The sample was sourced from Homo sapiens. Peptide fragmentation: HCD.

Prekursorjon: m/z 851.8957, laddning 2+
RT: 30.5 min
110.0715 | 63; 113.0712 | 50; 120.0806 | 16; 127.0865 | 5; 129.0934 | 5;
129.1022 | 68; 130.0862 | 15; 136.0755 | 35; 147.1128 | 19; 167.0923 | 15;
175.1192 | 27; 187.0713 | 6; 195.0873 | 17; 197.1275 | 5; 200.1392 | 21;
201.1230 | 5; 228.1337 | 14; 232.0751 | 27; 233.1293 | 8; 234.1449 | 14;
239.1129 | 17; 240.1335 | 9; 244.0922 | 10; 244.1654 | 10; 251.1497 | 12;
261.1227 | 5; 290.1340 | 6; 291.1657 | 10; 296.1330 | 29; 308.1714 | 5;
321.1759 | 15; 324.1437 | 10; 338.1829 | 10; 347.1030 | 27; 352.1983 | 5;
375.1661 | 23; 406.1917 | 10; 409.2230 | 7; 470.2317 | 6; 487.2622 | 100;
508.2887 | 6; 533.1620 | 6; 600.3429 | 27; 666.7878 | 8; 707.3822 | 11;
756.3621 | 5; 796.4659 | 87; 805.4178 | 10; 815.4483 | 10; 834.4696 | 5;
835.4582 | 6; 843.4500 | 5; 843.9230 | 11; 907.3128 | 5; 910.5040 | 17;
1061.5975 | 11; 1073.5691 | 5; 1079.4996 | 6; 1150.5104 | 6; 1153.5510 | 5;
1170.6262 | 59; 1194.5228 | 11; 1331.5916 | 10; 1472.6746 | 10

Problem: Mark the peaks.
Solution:
175.1192: y1
487.2622: y4
600.3429: y5
796.4659: y7
910.5040: y8
1073.5691: y9
1170.6262: y10
232.0751: b2
347.1030: b3
533.1620: b5
907.3128: b8
470.2317: y4-17
375.1661: internal PYN
136.0755: immonium Y

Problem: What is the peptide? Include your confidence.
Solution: [+43.0058]-GMDADPYNPVLPTNR
How sure: 0.99
Next best: nothing close

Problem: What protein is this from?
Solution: RNA polymerase II-associated protein 3 (RPAP3, Q9H6T3), residues 159 to 173.

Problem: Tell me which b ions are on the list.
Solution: b2, b3, b5 and b8.

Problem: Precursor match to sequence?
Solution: By calculation the m/z is 851.8963, which means an error of -0.7 ppm.

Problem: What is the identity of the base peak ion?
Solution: m/z 487.2622: y4, the last 4 residues (PTNR), charge 1+.